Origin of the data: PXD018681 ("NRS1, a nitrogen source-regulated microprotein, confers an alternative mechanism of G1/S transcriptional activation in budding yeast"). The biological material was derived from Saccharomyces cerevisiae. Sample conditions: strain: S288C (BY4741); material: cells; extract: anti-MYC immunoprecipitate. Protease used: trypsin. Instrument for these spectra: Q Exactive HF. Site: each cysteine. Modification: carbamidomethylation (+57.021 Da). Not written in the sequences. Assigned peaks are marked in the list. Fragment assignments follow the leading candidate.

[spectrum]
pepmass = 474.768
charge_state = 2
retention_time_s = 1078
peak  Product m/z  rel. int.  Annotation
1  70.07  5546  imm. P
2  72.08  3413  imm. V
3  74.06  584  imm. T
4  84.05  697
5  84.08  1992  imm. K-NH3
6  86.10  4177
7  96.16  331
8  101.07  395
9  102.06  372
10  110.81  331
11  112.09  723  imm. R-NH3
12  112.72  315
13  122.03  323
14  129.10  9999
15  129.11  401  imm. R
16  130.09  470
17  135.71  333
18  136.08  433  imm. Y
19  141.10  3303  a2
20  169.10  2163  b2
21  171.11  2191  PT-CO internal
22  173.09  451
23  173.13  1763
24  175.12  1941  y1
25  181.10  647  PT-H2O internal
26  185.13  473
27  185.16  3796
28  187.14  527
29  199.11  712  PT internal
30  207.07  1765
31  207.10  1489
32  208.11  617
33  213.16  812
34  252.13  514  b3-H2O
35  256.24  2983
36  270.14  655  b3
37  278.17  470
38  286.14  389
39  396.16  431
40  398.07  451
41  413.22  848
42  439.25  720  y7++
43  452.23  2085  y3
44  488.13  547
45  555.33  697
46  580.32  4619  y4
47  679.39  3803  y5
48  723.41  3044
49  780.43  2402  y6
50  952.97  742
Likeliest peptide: APTVKYNR
Est. probability: 99%
Residues whose order the peaks leave open: Y6-N7